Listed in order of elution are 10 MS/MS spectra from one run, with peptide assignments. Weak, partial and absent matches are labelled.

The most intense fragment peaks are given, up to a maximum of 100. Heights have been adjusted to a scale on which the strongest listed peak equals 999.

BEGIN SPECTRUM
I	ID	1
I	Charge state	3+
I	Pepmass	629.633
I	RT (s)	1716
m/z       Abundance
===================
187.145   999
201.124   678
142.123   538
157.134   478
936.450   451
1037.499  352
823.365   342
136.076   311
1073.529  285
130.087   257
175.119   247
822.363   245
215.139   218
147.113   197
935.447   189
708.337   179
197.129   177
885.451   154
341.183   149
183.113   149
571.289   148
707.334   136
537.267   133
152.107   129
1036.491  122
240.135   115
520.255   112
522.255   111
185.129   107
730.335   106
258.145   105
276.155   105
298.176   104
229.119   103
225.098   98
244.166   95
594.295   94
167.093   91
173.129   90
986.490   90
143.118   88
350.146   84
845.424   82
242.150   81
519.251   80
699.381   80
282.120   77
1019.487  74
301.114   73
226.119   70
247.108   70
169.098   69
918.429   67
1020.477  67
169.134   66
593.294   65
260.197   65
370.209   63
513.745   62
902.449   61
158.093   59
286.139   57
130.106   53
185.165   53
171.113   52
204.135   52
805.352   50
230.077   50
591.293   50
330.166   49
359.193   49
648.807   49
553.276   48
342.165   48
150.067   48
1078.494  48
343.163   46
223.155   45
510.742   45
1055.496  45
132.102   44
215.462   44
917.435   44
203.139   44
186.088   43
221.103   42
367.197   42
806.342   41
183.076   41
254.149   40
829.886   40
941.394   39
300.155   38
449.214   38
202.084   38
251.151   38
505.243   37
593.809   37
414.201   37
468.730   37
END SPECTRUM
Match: DLAQYDAAH[Carbamidomethyl]HEEFKR
Match probability: 25%
Lower-ranked matches: DLAQYDAAHH[Carbamidomethyl]EEFKR (25%); DLAQYDAAHHE[Carbamidomethyl]EFKR (5%); DLAQYDAAHHEEFK[Carbamidomethyl]R (5%)
Precursor neutral mass: 1885.877 Da
Interpreted peaks, assuming the first: 136.076 = Imm-Y; 158.093 = y1-NH3; 175.119 = y1; 201.124 = a2; 229.119 = b2; 300.155 = b3; 520.255 = y7^2; 591.293 = y9^2; 648.807 = y10^2; 730.335 = y11^2; 829.886 = y13^2; 845.424 = y6

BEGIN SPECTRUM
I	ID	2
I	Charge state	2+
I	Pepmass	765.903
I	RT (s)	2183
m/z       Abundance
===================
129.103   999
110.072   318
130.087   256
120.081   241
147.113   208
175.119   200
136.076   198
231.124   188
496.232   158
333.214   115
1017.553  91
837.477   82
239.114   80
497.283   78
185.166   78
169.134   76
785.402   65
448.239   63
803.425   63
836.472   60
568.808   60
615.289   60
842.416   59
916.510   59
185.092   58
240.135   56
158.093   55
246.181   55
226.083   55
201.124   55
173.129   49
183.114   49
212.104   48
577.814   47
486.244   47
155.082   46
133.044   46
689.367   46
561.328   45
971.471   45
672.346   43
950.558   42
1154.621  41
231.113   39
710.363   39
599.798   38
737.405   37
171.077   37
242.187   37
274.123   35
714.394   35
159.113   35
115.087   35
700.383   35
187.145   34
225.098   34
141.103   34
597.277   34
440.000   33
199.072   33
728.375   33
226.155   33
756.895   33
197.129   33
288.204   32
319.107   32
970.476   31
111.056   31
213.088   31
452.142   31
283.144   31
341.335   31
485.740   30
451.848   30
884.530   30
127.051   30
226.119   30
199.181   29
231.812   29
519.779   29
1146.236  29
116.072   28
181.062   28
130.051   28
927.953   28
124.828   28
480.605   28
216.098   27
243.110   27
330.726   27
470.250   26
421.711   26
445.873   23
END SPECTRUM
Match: [Formyl]-GYKHTLNQIDSVK
Match probability: 80%
Precursor neutral mass: 1529.791 Da
Interpreted peaks: 110.072 = Imm-H; 129.103 = y1-H2O; 130.087 = y1-NH3; 136.076 = Imm-Y; 147.113 = y1; 246.181 = y2; 333.214 = y3; 421.711 = b7^2; 448.239 = y4; 485.740 = b8^2; 496.232 = b4-H2O; 561.328 = y5; 568.808 = y10-H2O^2; 577.814 = y10^2; 597.277 = b5-H2O; 599.798 = b10^2; 615.289 = b5; 710.363 = b6-H2O; 714.394 = y12-H2O^2; 728.375 = b6; 756.895 = precursor-H2O^2; 803.425 = y7; 842.416 = b7; 916.510 = y8; 970.476 = b8; 1017.553 = y9; 1154.621 = y10

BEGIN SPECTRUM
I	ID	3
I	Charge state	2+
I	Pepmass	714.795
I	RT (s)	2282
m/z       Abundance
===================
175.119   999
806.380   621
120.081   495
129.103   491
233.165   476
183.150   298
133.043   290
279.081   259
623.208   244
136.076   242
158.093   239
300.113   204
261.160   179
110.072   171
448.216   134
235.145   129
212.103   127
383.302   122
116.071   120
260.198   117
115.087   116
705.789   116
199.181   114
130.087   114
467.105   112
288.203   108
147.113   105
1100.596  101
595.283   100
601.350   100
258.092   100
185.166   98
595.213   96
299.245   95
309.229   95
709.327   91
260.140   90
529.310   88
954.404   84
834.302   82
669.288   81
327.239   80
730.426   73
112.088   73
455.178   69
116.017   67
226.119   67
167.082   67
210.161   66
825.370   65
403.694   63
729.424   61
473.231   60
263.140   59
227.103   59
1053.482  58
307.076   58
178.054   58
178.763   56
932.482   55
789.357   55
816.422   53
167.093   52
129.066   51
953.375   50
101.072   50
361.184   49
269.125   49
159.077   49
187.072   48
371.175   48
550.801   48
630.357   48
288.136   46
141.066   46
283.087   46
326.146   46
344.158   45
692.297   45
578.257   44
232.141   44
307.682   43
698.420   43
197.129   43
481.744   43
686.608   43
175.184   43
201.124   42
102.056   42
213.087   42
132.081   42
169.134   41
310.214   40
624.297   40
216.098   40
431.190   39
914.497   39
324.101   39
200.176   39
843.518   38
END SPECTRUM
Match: C[Pyro-carbamidomethyl]YC[Carbamidomethyl]RPNFSGER
Match probability: 75%
Precursor neutral mass: 1427.575 Da
Interpreted peaks: 102.056 = Imm-E; 112.088 = Imm-R-NH3; 116.017 = a1; 120.081 = Imm-F; 133.043 = Imm-C(cam); 136.076 = Imm-Y; 158.093 = y1-NH3; 175.119 = y1; 279.081 = a2; 307.076 = b2; 344.158 = y3-NH3; 361.184 = y3; 403.694 = y7^2; 431.190 = y4-NH3; 448.216 = y4; 467.105 = b3; 473.231 = y8-NH3^2; 481.744 = y8^2; 578.257 = y5-NH3; 595.213 = a4; 595.283 = y5; 623.208 = b4; 692.297 = y6-NH3; 705.789 = precursor-H2O^2; 709.327 = y6; 789.357 = y7-NH3; 806.380 = y7; 834.302 = b6

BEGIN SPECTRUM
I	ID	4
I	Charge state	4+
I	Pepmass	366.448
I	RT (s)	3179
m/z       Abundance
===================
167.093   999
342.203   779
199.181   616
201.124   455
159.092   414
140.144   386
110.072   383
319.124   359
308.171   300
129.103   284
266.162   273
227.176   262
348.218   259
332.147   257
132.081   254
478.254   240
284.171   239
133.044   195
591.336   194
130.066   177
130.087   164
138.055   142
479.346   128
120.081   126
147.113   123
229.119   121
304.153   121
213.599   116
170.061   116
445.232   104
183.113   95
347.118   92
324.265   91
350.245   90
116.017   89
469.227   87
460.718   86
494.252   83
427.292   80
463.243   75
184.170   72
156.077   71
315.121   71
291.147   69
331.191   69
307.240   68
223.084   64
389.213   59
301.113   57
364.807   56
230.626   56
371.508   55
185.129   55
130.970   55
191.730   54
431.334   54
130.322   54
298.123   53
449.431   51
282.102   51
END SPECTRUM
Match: LLDIAC[Carbamidomethyl]WIH[Carbamidomethyl]HK
Match probability: 75%
Precursor neutral mass: 1461.763 Da
Interpreted peaks: 110.072 = Imm-H; 129.103 = y1-H2O; 130.087 = y1-NH3; 133.044 = Imm-C(cam); 147.113 = y1; 159.092 = Imm-W; 199.181 = a2; 227.176 = b2; 266.162 = y2-H2O; 284.171 = y2; 342.203 = b3; 389.213 = y5^2; 445.232 = int(IH[Carbamidomethyl]H); 460.718 = y6-NH3^2; 469.227 = y6^2; 478.254 = y3; 494.252 = int(WIH[Carbamidomethyl]); 591.336 = y4

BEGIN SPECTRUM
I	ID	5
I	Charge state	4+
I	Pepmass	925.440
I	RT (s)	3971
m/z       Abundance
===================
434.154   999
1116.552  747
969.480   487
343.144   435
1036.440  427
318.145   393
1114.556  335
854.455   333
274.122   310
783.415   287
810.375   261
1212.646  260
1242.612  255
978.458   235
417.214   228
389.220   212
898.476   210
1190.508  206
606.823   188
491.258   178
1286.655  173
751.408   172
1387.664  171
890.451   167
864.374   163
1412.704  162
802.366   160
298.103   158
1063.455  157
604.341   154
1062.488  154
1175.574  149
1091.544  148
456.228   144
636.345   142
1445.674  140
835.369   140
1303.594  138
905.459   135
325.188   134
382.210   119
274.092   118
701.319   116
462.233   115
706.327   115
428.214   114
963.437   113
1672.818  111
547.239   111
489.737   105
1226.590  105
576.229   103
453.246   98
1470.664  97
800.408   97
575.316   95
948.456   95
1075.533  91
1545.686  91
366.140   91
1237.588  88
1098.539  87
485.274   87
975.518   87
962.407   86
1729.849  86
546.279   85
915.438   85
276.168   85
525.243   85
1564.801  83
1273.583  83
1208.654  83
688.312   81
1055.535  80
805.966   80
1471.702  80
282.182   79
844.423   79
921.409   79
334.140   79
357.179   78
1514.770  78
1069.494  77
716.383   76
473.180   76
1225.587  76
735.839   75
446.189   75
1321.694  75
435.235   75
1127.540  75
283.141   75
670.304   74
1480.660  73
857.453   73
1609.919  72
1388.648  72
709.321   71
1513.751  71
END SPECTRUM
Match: C[Carbamidomethyl]LC[Carbamidomethyl]LPGYVPSDKPNYC[Carbamidomethyl]TPLNTALNLEKDSDLE with an M+2 precursor
Match probability: 60%
Lower-ranked matches: C[Carbamidomethyl]LC[Carbamidomethyl]LPGYVPSDKPNYC[Carbamidomethyl]TPLN[Deamidated]TALNLEKDSDLE with an M+1 precursor (20%); C[Carbamidomethyl]LC[Carbamidomethyl]LPGYVPSDKPN[Deamidated]YC[Carbamidomethyl]TPLNTALNLEKDSDLE with an M+1 precursor (10%)
Protein match: Latent-transforming growth factor beta-binding protein 1 (LTBP1, Q14766); Precursor neutral mass: 3697.731 Da (M+2 peak)
Interpreted peaks, assuming the first: 274.122 = b2; 434.154 = b3; 547.239 = b4; 688.312 = y6-H2O; 701.319 = b6; 706.327 = y6; 735.839 = b13-NH3^2; 835.369 = y7; 864.374 = b7; 948.456 = y8; 963.437 = b8; 1062.488 = y9; 1175.574 = y10; 1470.664 = b13-NH3

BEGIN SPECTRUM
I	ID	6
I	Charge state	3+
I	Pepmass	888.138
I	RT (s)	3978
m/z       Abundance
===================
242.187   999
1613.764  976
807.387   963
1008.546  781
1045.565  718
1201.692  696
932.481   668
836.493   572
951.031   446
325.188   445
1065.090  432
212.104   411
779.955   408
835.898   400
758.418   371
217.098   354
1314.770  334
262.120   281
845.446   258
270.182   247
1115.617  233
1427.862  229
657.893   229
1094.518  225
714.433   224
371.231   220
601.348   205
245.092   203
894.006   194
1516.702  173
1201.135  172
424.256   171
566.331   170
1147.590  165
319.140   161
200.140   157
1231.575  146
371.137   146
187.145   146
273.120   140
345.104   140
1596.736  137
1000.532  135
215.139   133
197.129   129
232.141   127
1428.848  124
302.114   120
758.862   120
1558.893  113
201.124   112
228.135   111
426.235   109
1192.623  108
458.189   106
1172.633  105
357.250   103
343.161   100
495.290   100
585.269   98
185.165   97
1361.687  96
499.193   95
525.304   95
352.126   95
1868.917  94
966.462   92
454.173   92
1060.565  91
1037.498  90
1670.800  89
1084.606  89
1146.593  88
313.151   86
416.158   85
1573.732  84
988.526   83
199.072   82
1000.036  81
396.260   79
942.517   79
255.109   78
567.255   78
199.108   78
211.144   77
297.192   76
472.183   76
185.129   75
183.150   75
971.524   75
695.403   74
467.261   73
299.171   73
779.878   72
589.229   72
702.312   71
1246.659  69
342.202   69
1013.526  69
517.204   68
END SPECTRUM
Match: [Carbamidomethyl]-VLTPNLVAALPPSTHGAGWQLFC[Carbamidomethyl]R
Match probability: 40%
Precursor neutral mass: 2661.392 Da
Interpreted peaks: 242.187 = a2; 270.182 = b2; 313.151 = int(TPN); 325.188 = int(PNL); 371.231 = b3; 424.256 = int(PNLV); 426.235 = int(LTPN); 495.290 = int(PNLVA); 566.331 = int(PNLVAA); 695.403 = b6; 758.862 = y13^2; 807.387 = y14^2; 966.462 = y7; 1037.498 = y8; 1094.518 = y9; 1146.593 = y21^2; 1231.575 = y10; 1516.702 = y13; 1596.736 = y14-NH3; 1613.764 = y14; 1868.917 = y17

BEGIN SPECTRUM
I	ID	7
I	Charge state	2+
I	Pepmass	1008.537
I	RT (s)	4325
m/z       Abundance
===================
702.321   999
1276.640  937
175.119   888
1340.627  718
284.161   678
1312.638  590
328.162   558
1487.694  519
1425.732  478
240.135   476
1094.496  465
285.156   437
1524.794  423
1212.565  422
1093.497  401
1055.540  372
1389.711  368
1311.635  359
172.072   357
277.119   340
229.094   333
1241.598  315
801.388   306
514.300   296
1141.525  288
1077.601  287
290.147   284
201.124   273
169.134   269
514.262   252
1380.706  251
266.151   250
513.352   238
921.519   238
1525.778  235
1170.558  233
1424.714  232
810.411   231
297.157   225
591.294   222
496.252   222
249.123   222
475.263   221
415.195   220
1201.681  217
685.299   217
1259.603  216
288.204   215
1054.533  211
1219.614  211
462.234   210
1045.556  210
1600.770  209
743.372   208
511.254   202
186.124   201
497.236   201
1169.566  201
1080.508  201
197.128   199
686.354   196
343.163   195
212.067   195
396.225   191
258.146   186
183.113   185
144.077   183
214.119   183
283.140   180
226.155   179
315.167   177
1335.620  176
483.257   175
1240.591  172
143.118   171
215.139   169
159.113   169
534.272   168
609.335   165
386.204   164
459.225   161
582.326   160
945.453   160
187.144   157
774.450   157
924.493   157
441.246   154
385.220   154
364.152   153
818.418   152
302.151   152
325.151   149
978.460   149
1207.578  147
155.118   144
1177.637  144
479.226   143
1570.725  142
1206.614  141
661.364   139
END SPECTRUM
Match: ISVNNVLPVFDNLM[Carbamidomethyl]QQK
Match probability: 40%
Precursor neutral mass: 2015.059 Da
Interpreted peaks: 183.113 = b2-H2O; 201.124 = b2; 258.146 = y2-NH3; 385.220 = y3-H2O; 386.204 = y3-NH3; 396.225 = b4-H2O; 511.254 = b5-NH3; 591.294 = y4; 609.335 = b6-H2O; 686.354 = y11-H2O^2; 801.388 = y6-NH3; 818.418 = y6; 1080.508 = y8; 1259.603 = y10-NH3; 1276.640 = y10; 1389.711 = y11

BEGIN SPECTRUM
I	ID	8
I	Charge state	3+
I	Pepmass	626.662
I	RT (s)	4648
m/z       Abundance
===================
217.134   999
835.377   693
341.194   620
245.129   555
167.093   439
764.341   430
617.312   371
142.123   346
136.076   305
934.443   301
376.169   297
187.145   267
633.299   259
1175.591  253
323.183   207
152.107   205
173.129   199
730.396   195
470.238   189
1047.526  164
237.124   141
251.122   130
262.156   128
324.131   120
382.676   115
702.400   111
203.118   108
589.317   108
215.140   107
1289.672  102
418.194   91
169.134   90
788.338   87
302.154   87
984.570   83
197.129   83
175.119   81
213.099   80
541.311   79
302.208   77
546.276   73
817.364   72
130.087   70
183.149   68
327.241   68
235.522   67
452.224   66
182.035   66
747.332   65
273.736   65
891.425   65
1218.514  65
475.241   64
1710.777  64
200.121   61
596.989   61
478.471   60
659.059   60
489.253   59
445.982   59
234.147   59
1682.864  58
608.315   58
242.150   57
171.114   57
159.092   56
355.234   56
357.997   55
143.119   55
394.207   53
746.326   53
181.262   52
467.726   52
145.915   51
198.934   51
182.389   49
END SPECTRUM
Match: LTPFMLGALVAMYEH[Carbamidomethyl]K
Match probability: 75%
Precursor neutral mass: 1876.964 Da
Interpreted peaks: 130.087 = y1-NH3; 136.076 = Imm-Y; 187.145 = a2; 197.129 = b2-H2O; 215.140 = b2; 242.150 = int(LGA); 302.154 = int(MLG); 323.183 = y2-H2O; 341.194 = y2; 355.234 = int(LGAL); 376.169 = int(PFM); 382.676 = y5^2; 418.194 = y6^2; 452.224 = y3-H2O; 467.726 = y7^2; 470.238 = y3; 489.253 = int(PFML); 546.276 = int(PFMLG); 617.312 = int(PFMLGA); 633.299 = y4; 746.326 = y5-H2O; 764.341 = y5; 817.364 = y6-H2O; 835.377 = y6; 934.443 = y7; 1047.526 = y8; 1175.591 = y10

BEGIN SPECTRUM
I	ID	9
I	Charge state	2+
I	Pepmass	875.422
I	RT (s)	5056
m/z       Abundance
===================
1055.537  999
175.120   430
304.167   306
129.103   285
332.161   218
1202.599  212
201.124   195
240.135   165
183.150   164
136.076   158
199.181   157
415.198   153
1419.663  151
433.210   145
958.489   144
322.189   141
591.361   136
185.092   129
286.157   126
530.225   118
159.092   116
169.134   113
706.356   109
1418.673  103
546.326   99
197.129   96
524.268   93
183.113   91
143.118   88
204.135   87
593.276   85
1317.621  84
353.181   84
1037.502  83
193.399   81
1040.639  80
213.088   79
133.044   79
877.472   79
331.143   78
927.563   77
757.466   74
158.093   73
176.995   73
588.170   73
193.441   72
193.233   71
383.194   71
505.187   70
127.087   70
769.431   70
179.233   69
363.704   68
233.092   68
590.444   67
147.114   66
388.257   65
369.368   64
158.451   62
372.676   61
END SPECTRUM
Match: [Formyl]-FGVTDFPSC[Carbamidomethyl]YLLFR
Match probability: 85%
Protein match: Sulfhydryl oxidase 1 (QSOX1, O00391); Precursor neutral mass: 1748.829 Da
Interpreted peaks: 133.044 = Imm-C(cam); 136.076 = Imm-Y; 158.093 = y1-NH3; 175.120 = y1; 183.113 = int(VT-H2O); 185.092 = int(PS); 201.124 = int(VT); 233.092 = b2; 304.167 = a3; 322.189 = y2; 332.161 = b3; 415.198 = b4-H2O; 433.210 = b4; 530.225 = b5-H2O; 958.489 = y7; 1055.537 = y8; 1202.599 = y9; 1317.621 = y10; 1418.673 = y11

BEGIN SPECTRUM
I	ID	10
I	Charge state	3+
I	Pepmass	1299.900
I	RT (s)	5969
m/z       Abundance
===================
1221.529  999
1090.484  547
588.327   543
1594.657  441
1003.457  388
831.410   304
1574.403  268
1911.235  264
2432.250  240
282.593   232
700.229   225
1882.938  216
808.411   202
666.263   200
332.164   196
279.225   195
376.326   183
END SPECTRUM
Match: GWDLMQNIMNDMPIYMYSVC[Carbamidomethyl]NVMSGDQDNWLR with an M+1 precursor
Match probability: 55%
Precursor neutral mass: 3896.678 Da (M+1 peak)
Interpreted peaks: 588.327 = y4; 831.410 = y6; 1003.457 = y8; 1090.484 = y9; 1221.529 = y10; 1594.657 = y13

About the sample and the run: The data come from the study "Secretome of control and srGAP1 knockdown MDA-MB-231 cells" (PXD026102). Sample from Homo sapiens. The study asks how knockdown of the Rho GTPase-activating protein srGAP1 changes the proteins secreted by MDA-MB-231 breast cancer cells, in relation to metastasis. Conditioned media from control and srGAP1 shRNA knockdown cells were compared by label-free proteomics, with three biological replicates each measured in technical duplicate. The sample: strain: MDA-MB-231; material: conditioned medium (secretome); health: breast cancer; time: 48 h conditioning. Protease for the digest: trypsin. Acquisition was done on Q Exactive HF.